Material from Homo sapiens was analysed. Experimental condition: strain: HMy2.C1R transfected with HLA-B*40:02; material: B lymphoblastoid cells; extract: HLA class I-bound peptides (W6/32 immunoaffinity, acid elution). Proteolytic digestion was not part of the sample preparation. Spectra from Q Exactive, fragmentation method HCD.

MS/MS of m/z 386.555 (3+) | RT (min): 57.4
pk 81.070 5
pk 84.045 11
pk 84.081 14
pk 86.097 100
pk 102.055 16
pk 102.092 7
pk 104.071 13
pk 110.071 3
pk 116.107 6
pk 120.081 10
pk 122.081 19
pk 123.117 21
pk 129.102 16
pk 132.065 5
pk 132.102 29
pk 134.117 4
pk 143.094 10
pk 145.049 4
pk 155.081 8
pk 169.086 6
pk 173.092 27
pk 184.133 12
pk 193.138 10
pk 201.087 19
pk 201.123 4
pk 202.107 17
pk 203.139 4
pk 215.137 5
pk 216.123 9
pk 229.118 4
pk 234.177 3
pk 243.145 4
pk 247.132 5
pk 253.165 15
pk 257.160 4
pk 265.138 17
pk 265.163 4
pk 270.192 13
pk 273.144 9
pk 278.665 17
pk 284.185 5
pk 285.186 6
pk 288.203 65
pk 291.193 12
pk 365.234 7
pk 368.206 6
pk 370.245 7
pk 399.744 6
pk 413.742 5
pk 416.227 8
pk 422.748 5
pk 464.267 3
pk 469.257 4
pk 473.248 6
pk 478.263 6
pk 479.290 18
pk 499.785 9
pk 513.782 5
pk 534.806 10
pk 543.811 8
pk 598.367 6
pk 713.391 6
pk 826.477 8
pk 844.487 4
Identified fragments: 132.102 y1; 203.139 y2; 365.234 y6++; 844.487 y7; 422.748 y7++; 479.290 y8++; 543.811 y9++; 201.087 b2; 713.391 b6; 826.477 b7; 413.742 b7++; 478.263 b8++; 513.782 b9++; 534.806 y9-H2O++; 469.257 b8-H2O++; 173.092 a2; 84.045 immonium E-H2O; 84.081 immonium K-NH3; 86.097 immonium L/I; 102.055 immonium E
Potential peptides:
1. AELDKRIEAL | 99%
Modified residues: none | Theoretical neutral mass: 1156.6452 Da | Intensity explained: 42% | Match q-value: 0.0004 | Source protein: Coiled-coil domain-containing protein 9 (CCDC9, Q9Y3X0) | Protein positions: 15-24 | Taxon: Homo sapiens | Observed mass: 1156.643 Da | Stretches of unproven order: K5-R6